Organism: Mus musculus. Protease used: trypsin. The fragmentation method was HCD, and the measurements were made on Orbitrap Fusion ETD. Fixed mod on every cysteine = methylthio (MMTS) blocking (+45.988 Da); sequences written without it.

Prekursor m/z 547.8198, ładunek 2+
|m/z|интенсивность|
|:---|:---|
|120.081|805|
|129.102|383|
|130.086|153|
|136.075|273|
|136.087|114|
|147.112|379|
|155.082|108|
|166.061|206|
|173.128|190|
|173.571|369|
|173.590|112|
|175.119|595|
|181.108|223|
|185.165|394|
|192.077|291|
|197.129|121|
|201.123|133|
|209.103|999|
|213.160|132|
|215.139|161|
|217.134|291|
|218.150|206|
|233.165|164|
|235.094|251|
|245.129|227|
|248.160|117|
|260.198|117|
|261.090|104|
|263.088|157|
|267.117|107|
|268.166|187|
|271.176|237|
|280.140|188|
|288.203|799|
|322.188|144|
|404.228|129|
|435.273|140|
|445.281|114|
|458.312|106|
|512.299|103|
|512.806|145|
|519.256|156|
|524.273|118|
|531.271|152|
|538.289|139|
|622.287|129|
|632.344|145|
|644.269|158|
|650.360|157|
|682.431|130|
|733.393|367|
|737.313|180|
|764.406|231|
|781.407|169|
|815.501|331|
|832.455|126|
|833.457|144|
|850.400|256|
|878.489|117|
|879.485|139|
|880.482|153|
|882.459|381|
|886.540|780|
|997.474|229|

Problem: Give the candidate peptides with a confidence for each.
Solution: AHAGSLLNLAK (confident, 99%)

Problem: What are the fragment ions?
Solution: y1-H2O at 129.102, y1-NH3 at 130.086, y1 at 147.112, a2 at 181.108, y2-NH3 at 201.123, b2 at 209.103, y2 at 218.150, b3 at 280.140, y4 at 445.281, y10^2 at 512.299, b7-H2O at 632.344, b7 at 650.360, b8 at 764.406, y8 at 815.501, y9 at 886.540

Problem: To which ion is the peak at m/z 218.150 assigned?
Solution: The ion y2 gives the peak at m/z 218.150; it corresponds to the last 2 residues (AK), charge 1+.

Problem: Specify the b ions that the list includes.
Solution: b2, b3, b7 and b8.